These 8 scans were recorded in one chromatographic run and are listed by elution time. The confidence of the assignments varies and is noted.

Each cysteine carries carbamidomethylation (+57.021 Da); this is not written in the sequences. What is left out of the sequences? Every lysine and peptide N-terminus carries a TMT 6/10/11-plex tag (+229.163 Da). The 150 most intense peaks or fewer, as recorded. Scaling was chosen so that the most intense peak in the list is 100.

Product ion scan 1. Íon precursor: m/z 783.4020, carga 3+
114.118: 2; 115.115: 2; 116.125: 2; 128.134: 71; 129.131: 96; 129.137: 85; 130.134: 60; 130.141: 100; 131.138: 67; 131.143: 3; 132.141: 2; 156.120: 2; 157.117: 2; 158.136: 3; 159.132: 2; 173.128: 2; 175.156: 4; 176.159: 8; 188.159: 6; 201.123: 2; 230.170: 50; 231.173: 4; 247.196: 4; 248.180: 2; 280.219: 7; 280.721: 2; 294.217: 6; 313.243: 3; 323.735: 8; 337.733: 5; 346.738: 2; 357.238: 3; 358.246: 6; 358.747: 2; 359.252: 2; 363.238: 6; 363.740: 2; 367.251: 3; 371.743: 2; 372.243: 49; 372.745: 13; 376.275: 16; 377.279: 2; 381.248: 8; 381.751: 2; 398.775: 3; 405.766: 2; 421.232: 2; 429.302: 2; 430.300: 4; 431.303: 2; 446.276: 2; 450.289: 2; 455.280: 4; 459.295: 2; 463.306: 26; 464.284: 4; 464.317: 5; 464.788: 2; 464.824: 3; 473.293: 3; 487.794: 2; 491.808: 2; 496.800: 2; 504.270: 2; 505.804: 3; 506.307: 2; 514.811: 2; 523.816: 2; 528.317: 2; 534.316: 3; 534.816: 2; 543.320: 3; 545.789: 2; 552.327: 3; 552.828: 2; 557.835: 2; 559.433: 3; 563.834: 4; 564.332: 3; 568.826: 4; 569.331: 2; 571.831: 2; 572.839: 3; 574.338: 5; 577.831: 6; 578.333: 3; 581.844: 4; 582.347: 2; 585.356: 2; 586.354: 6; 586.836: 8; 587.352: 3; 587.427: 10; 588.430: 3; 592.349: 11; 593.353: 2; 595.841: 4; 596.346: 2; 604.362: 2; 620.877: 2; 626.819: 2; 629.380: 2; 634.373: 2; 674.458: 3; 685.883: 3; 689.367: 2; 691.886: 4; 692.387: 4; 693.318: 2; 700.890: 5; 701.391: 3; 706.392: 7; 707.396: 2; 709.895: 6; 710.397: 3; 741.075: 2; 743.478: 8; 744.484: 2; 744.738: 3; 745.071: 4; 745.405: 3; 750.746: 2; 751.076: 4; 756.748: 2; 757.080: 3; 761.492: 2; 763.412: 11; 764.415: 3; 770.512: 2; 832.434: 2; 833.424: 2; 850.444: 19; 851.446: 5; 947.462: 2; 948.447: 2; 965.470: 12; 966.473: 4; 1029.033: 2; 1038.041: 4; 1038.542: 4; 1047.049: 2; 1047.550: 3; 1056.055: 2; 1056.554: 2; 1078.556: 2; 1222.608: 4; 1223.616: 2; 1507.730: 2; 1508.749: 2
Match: KSS[+79.9663]PSTGSLDSGNESK (98%)
Modified residues: phosphorylation on S3
Chemical formula: C86[13C]12H166N22[15N]3O38P
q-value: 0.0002
Peaks accounted for: 128.13 = reporter; 129.13 = reporter; 129.14 = reporter; 130.13 = reporter; 130.14 = reporter; 131.14 = reporter; 131.14 = reporter; 132.14 = reporter M+1; 173.13 = SL-CO internal; 201.12 = SL internal; 230.17 = whole tag; 231.17 = whole tag M+1; 294.22 = b1^2; 337.73 = b2^2; 372.24 = b3-H3PO4^2; 372.75 = b3-H3PO4^2 M+1; 376.28 = y1; 377.28 = y1 M+1; 421.23 = b3^2; 446.28 = y2-NH3; 463.31 = y2; 464.28 = b5-H3PO4^2; 464.79 = b5-H3PO4^2 M+1; 504.27 = b5-H2O^2; 514.81 = b6-H3PO4^2; 543.32 = b7-H3PO4^2; 559.43 = a1; 574.34 = y3-H2O; 586.84 = b8-H3PO4^2; 587.43 = b1; 588.43 = b1 M+1; 592.35 = y3; 593.35 = y3 M+1; 626.82 = b8-H2O^2; 674.46 = b2; 689.37 = y4-NH3; 700.89 = b10-H3PO4^2; 701.39 = b10-H3PO4^2 M+1; 706.39 = y4; 707.40 = y4 M+1; 743.48 = b3-H3PO4; 744.48 = b3-H3PO4 M+1; 750.75 = prec-H3PO4^3; 751.08 = prec-H3PO4^3 M+1; 763.41 = y5; 764.42 = y5 M+1; 832.43 = y6-H2O; 833.42 = y6-NH3; 850.44 = y6; 851.45 = y6 M+1; 947.46 = y7-H2O; 948.45 = y7-NH3; 965.47 = y7; 966.47 = y7 M+1; 1078.56 = y8; 1222.61 = y10; 1223.62 = y10 M+1; 1507.73 = y13

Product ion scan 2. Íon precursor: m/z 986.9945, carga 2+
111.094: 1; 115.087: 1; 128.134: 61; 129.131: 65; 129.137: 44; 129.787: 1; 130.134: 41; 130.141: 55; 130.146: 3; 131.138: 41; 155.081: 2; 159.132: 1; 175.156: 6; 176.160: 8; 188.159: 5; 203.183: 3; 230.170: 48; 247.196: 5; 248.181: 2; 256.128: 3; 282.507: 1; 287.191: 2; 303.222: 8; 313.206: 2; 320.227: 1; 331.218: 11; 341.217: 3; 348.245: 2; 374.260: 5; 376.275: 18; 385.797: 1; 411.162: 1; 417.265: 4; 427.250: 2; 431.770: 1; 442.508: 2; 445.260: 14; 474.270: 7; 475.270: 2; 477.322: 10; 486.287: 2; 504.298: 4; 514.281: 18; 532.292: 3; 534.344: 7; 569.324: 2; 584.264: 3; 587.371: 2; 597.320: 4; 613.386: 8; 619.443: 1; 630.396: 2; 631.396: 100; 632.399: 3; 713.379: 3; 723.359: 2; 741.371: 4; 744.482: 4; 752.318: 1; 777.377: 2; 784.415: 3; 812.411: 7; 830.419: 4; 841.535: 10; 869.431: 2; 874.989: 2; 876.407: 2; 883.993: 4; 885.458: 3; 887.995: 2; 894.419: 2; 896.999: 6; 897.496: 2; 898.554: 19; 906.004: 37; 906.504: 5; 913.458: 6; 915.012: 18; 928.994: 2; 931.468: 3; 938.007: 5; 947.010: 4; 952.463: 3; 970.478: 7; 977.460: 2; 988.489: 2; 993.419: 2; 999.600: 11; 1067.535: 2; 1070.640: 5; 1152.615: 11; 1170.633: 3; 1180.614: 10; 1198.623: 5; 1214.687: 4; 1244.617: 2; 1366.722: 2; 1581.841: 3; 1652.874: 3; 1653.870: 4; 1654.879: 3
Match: TNS[+79.9663]M[+15.9949]GSATGPLPGTK (85%); else TNSM[+15.9949]GS[+79.9663]ATGPLPGTK (15%)
The peaks do not settle the modification site.
Modified residues: phosphorylation on S3 and oxidation on M4
Chemical formula: C74[13C]8H140N19[15N]2O30PS
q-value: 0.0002
Peaks accounted for (top candidate): 128.13 = reporter; 129.13 = reporter; 129.14 = reporter; 130.13 = reporter; 130.14 = reporter; 130.15 = reporter; 131.14 = reporter; 155.08 = GP internal; 230.17 = whole tag; 256.13 = TGP internal; 303.22 = a1; 331.22 = b1; 376.28 = y1; 417.27 = a2; 427.25 = b2-H2O; 445.26 = b2; 477.32 = y2; 514.28 = b3-H3PO4; 534.34 = y3; 584.26 = a3; 613.39 = y4-H2O; 631.40 = y4; 632.40 = y4 M+1; 744.48 = y5; 752.32 = b5-CH4SO; 841.54 = y6; 876.41 = b7-H3PO4; 898.55 = y7; 938.01 = prec-H3PO4^2; 977.46 = b8-H3PO4; 999.60 = y8; 1070.64 = y9; 1214.69 = y11; 1244.62 = b11-H3PO4

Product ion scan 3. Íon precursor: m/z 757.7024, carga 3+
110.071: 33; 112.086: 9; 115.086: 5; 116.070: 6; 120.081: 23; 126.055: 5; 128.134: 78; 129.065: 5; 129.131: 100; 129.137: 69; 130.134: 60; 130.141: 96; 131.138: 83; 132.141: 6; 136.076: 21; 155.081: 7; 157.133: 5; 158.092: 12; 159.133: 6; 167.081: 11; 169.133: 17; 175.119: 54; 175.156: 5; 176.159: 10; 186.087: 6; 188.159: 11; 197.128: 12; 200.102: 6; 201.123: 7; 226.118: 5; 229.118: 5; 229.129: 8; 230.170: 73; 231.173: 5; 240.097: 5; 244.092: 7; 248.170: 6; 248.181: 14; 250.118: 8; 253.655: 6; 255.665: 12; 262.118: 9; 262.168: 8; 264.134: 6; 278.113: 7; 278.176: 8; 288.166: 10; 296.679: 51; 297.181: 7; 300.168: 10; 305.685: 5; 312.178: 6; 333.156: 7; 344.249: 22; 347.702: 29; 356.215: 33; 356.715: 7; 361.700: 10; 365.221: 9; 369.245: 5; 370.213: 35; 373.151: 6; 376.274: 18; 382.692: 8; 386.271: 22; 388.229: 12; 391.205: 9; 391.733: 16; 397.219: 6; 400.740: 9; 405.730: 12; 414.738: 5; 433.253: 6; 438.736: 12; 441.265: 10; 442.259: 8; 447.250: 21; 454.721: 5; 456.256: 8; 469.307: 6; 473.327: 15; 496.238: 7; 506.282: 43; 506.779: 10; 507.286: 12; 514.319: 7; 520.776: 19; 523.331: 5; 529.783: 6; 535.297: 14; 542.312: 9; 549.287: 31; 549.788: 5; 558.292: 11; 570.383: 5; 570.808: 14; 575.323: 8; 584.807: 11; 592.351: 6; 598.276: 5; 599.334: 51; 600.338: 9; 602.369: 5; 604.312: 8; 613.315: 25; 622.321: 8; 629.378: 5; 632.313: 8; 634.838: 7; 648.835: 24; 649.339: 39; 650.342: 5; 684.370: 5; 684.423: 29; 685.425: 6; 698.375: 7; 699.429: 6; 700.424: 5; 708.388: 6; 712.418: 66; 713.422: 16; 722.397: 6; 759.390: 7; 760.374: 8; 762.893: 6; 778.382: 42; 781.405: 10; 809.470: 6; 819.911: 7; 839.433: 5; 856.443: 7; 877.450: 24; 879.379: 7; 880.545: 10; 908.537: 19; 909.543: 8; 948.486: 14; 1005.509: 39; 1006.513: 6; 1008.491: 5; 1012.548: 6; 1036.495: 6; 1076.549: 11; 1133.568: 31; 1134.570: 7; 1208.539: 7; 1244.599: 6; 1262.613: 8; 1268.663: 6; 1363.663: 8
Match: RHS[+79.9663]FATEGAGAVENFAAAR (99%)
Modified residues: phosphorylation on S3
Chemical formula: C92[13C]4H149N29[15N]O32P
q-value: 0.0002
Peaks accounted for: 110.07 = H immonium; 112.09 = R-NH3 immonium; 120.08 = F immonium; 128.13 = reporter; 129.07 = GA internal; 129.13 = reporter; 129.14 = reporter; 130.13 = reporter; 130.14 = reporter; 131.14 = reporter; 132.14 = reporter M+1; 158.09 = y1-NH3; 175.12 = y1; 186.09 = GAG internal; 200.10 = AGA internal; 201.12 = VE-CO internal; 229.12 = VE internal; 229.13 = y2-NH3; 230.17 = whole tag; 231.17 = whole tag M+1; 244.09 = EN internal; 253.66 = b2-NH3^2; 262.12 = NF internal; 262.17 = b2^2; 296.68 = b3-H3PO4^2; 297.18 = b3-H3PO4^2 M+1; 300.17 = y3-NH3; 333.16 = NFA internal; 370.21 = b4-H3PO4^2; 386.27 = b1; 388.23 = y4; 405.73 = b5-H3PO4^2; 454.72 = b5^2; 456.26 = b6-H3PO4^2; 496.24 = b6-H2O^2; 520.78 = b7-H3PO4^2; 523.33 = b2; 535.30 = y5; 549.29 = b8-H3PO4^2; 549.79 = b8-H3PO4^2 M+1; 584.81 = b9-H3PO4^2; 592.35 = b3-H3PO4; 598.28 = b8^2; 613.32 = b10-H3PO4^2; 632.31 = y6-NH3; 648.84 = b11-H3PO4^2; 649.34 = y6; 650.34 = y6 M+1; 698.38 = b12-H3PO4^2; 760.37 = y7-H2O; 762.89 = b13-H3PO4^2; 778.38 = y7; 819.91 = b14-H3PO4^2; 877.45 = y8; 948.49 = y9; 1005.51 = y10; 1006.51 = y10 M+1; 1076.55 = y11; 1133.57 = y12; 1134.57 = y12 M+1; 1244.60 = y13-H2O; 1262.61 = y13; 1363.66 = y14

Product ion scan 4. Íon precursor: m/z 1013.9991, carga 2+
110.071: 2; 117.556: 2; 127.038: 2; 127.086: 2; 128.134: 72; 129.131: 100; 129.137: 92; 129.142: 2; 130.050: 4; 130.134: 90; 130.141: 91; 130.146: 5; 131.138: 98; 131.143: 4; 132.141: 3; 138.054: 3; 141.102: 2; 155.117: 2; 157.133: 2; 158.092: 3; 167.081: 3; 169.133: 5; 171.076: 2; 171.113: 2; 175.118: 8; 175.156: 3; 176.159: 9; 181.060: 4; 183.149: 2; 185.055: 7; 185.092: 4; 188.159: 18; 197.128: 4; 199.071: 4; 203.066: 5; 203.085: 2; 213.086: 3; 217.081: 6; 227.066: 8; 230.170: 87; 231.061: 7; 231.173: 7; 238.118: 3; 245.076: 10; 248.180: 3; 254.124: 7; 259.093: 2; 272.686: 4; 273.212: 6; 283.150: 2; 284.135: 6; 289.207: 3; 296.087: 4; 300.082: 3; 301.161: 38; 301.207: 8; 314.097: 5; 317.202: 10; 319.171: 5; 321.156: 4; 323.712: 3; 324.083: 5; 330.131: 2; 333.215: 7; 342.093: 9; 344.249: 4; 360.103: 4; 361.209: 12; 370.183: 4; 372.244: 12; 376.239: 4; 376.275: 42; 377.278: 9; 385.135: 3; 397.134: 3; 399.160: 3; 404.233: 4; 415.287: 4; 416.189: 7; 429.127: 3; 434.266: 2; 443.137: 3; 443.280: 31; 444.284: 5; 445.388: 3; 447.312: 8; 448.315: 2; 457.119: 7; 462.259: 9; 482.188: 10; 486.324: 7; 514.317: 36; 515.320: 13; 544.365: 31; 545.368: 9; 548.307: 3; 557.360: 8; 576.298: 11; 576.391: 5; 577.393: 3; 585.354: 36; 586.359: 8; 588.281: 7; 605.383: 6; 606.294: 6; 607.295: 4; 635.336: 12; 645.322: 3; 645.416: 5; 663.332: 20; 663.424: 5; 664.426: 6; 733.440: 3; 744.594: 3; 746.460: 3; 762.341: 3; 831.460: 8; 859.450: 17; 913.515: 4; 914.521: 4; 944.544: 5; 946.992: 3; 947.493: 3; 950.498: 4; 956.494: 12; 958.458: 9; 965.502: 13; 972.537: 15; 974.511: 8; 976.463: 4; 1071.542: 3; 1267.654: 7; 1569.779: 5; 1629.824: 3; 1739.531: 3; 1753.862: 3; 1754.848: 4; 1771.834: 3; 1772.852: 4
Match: MTNSPVLPVGS[+79.9663]TTNGSR (55%); else MTNSPVLPVGST[+79.9663]TNGSR (25%); else MTNSPVLPVGSTT[+79.9663]NGSR (20%)
The peaks do not settle the modification site.
Peaks accounted for (top candidate): 128.13 = reporter; 129.13 = reporter; 129.14 = reporter; 129.14 = reporter; 130.13 = reporter; 130.14 = reporter; 130.15 = reporter; 131.14 = reporter; 131.14 = reporter; 132.14 = reporter M+1; 158.09 = y1-NH3; 175.12 = y1; 230.17 = whole tag; 231.17 = whole tag M+1; 301.16 = y3-H2O; 319.17 = y3; 333.22 = a1; 361.21 = b1; 416.19 = y4-NH3; 434.27 = a2; 462.26 = b2; 548.31 = a3; 576.30 = b3; 635.34 = a4; 645.32 = b4-H2O; 663.33 = b4; 831.46 = a6; 859.45 = b6; 944.54 = a7; 972.54 = b7

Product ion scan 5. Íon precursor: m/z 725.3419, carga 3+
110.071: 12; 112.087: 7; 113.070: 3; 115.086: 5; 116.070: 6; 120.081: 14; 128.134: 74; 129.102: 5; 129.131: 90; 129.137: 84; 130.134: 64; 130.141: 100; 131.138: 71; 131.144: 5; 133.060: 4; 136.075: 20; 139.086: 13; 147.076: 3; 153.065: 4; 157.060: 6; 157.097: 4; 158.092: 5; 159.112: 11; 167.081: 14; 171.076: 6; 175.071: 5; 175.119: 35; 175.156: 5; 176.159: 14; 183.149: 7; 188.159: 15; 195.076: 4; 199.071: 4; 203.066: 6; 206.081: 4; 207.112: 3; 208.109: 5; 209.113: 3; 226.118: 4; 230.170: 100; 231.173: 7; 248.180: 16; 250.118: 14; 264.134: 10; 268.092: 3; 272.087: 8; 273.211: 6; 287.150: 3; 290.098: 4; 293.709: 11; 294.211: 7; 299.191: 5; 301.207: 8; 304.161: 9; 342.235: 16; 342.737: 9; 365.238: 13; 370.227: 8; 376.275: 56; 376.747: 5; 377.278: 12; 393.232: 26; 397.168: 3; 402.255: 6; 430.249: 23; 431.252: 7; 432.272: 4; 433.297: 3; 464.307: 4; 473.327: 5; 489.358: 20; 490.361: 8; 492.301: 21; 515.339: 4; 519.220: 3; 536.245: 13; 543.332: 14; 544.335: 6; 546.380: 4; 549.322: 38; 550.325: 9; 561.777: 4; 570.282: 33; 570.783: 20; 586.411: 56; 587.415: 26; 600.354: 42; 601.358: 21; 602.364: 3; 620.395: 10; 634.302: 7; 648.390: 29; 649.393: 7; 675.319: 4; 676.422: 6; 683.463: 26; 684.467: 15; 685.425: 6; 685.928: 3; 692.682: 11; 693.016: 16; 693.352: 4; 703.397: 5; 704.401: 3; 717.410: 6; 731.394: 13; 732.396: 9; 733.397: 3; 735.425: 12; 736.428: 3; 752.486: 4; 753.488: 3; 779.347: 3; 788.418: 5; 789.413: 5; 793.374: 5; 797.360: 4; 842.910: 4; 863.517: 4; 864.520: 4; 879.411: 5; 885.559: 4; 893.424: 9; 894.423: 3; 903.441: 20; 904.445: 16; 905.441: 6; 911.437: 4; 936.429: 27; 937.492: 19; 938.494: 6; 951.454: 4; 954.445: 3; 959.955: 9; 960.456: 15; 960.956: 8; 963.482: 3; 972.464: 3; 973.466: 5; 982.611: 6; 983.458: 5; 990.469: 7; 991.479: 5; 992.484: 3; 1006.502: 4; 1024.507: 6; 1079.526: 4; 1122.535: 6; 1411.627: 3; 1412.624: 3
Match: YVGVSSDSVGGFRYS[+79.9663]ER (99%)
Modified residues: phosphorylation on S15
Chemical formula: C89[13C]4H142N24[15N]O33P
Peaks accounted for: 112.09 = R-NH3 immonium; 120.08 = F immonium; 128.13 = reporter; 129.13 = reporter; 129.14 = reporter; 130.13 = reporter; 130.14 = reporter; 131.14 = reporter; 131.14 = reporter; 136.08 = Y immonium; 158.09 = y1-NH3; 175.12 = y1; 230.17 = whole tag; 231.17 = whole tag M+1; 272.09 = SSD-H2O internal; 290.10 = SSD internal; 304.16 = y2; 365.24 = a1; 393.23 = b1; 464.31 = a2; 492.30 = b2; 536.25 = y4-H3PO4; 549.32 = b3; 550.33 = b3 M+1; 570.28 = y10-H3PO4^2; 570.78 = y10-H3PO4^2 M+1; 620.40 = a4; 648.39 = b4; 649.39 = b4 M+1; 692.68 = prec-H3PO4^3; 693.02 = prec-H3PO4^3 M+1; 693.35 = prec-H3PO4^3 M+2; 717.41 = b5-H2O; 735.43 = b5; 736.43 = b5 M+1; 951.45 = b16-H3PO4^2; 1006.50 = b8-H2O; 1024.51 = b8

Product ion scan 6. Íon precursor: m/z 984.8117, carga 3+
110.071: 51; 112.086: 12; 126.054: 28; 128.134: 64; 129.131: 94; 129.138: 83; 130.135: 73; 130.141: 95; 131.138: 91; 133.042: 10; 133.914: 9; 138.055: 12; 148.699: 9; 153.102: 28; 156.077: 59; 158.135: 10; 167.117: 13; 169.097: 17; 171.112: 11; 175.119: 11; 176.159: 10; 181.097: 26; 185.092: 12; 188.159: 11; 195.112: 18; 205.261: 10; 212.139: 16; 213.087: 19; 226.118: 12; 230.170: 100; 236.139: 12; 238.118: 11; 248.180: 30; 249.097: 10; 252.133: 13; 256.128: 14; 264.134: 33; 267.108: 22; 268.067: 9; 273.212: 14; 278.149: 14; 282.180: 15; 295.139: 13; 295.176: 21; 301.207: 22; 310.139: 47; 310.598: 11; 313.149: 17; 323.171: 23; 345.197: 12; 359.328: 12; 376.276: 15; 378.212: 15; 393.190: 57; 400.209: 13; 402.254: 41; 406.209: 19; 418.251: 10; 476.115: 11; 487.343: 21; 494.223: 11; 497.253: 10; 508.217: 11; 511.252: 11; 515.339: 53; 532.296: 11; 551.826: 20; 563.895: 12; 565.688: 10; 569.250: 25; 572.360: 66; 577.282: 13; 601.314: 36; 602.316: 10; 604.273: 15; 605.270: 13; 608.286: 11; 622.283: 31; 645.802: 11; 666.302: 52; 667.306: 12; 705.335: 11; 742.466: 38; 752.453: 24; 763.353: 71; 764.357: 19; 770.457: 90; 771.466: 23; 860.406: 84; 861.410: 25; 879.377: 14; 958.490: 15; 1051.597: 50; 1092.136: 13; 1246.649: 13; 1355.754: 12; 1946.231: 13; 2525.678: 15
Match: ATLGPTPTT[+79.9663]PPQPPDPSQPPPGPMQH (50%); else ATLGPTPT[+79.9663]TPPQPPDPSQPPPGPMQH (35%)
The peaks do not settle the modification site.
Peaks accounted for (top candidate): 110.07 = H immonium; 128.13 = reporter; 129.13 = reporter; 129.14 = reporter; 130.14 = reporter; 130.14 = reporter; 131.14 = reporter; 156.08 = y1; 230.17 = whole tag; 238.12 = GPT-H2O internal; 252.13 = PPG internal; 256.13 = GPT internal; 267.11 = y2-NH3; 273.21 = a1; 295.14 = PSQ-H2O internal; 301.21 = b1; 310.14 = PPD internal; 313.15 = PSQ internal; 323.17 = PPQ internal; 402.25 = b2; 487.34 = a3; 494.22 = PPDPS internal; 515.34 = b3; 569.25 = y5; 572.36 = b4; 577.28 = PPPGPM internal; 608.29 = PPGPMQ internal; 622.28 = PPDPSQ internal; 666.30 = y6; 667.31 = y6 M+1; 742.47 = a6; 752.45 = b6-H2O; 763.35 = y7; 764.36 = y7 M+1; 770.46 = b6; 771.47 = b6 M+1; 860.41 = y8; 861.41 = y8 M+1; 1051.60 = b9-H3PO4

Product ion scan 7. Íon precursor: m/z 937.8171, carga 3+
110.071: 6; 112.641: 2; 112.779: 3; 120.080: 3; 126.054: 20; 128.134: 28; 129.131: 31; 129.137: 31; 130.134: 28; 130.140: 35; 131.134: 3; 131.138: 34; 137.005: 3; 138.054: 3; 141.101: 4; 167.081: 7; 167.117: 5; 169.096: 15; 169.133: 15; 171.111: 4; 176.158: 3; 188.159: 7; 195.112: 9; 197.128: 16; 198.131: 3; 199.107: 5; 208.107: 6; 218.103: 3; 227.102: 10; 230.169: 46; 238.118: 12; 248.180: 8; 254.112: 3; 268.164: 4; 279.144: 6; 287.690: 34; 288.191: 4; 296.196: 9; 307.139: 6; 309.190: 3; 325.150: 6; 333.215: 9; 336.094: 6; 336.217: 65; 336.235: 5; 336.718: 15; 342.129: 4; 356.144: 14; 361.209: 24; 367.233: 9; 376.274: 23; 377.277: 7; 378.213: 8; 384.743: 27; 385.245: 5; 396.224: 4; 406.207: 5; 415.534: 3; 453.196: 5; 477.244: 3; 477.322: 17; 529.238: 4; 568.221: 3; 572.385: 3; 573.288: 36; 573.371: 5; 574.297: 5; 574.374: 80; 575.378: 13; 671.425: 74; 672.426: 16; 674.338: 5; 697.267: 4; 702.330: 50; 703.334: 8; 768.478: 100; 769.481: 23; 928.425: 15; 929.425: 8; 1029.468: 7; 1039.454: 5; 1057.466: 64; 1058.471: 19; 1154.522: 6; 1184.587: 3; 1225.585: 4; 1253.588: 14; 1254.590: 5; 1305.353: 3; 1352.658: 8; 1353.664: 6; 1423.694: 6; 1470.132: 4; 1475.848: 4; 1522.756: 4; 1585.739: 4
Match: MPDEPEEPVVAVSS[+79.9663]PAVPPPTK (80%); else MPDEPEEPVVAVS[+79.9663]SPAVPPPTK (20%)
The peaks do not settle the modification site.
Peaks accounted for (top candidate): 128.13 = reporter; 129.13 = reporter; 129.14 = reporter; 130.13 = reporter; 130.14 = reporter; 131.13 = reporter; 131.14 = reporter; 141.10 = PA-CO internal; 167.12 = PP-CO internal; 169.10 = PA internal; 169.13 = PV-CO internal; 171.11 = VA internal; 195.11 = PP internal; 197.13 = PV internal; 198.13 = PV internal M+1; 199.11 = PT internal; 227.10 = EP internal; 230.17 = whole tag; 268.16 = PAV internal; 287.69 = y3^2; 288.19 = y3^2 M+1; 296.20 = PVV internal; 333.22 = a1; 336.09 = S[+79.9663]PA internal; 336.22 = y4^2; 336.72 = y4^2 M+1; 342.13 = PDE internal; 356.14 = EPE internal; 361.21 = b1; 367.23 = PVVA internal; 376.27 = y1; 377.28 = y1 M+1; 384.74 = y5^2; 385.25 = y5^2 M+1; 453.20 = PEEP internal; 477.32 = y2; 568.22 = PDEPE internal; 573.29 = b3; 574.37 = y3; 575.38 = y3 M+1; 671.43 = y4; 672.43 = y4 M+1; 674.34 = a4; 697.27 = PDEPEE internal; 702.33 = b4; 703.33 = b4 M+1; 768.48 = y5; 769.48 = y5 M+1; 928.43 = b6; 929.43 = b6 M+1; 1029.47 = a7; 1039.45 = b7-H2O; 1057.47 = b7; 1058.47 = b7 M+1; 1154.52 = b8; 1225.59 = a9; 1253.59 = b9; 1254.59 = b9 M+1; 1352.66 = b10; 1353.66 = b10 M+1; 1423.69 = b11; 1522.76 = b12

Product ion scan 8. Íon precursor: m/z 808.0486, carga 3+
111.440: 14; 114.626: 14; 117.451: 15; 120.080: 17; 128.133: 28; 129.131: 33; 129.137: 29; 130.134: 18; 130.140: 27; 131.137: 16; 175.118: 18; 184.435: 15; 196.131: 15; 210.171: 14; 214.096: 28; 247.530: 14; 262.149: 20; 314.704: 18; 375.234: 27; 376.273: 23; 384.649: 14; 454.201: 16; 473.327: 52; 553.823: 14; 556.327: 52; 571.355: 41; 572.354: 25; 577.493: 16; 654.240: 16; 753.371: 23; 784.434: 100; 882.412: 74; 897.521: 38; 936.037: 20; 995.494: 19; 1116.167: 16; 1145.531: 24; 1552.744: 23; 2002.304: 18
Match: SGS[+79.9663]IVELIAGGGSSCS[+79.9663]PVLSR (40%); else S[+79.9663]GSIVELIAGGGSSCS[+79.9663]PVLSR (25%); else SGS[+79.9663]IVELIAGGGSS[+79.9663]CSPVLSR (5%); else SGS[+79.9663]IVELIAGGGS[+79.9663]SCSPVLSR (5%)
The peaks do not settle the modification site.
Peaks accounted for (top candidate): 128.13 = reporter; 129.13 = reporter; 129.14 = reporter; 130.13 = reporter; 130.14 = reporter; 131.14 = reporter; 175.12 = y1; 262.15 = y2; 375.23 = y3; 556.33 = b4-H3PO4; 571.36 = y5; 572.35 = y5 M+1; 753.37 = b5; 784.43 = b6-H3PO4; 882.41 = b6; 897.52 = b7-H3PO4; 995.49 = b7; 1145.53 = y12-H3PO4

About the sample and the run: organism=Homo sapiens. Tryptic phosphopeptides enriched by Fe(III)-IMAC, TMT 10-plex labeled, mixed, high pH C18 fractionated; nano LC-MS/MS on Q Exactive, MS2-based TMT quantitation. Sample conditions: material: biliary tract cancer cells; strain: KKU-100; time: 30 min; extract: Fe(III)-IMAC phosphopeptide enrichment. Digestion of the proteins employed trypsin. The peptides were measured on Q Exactive.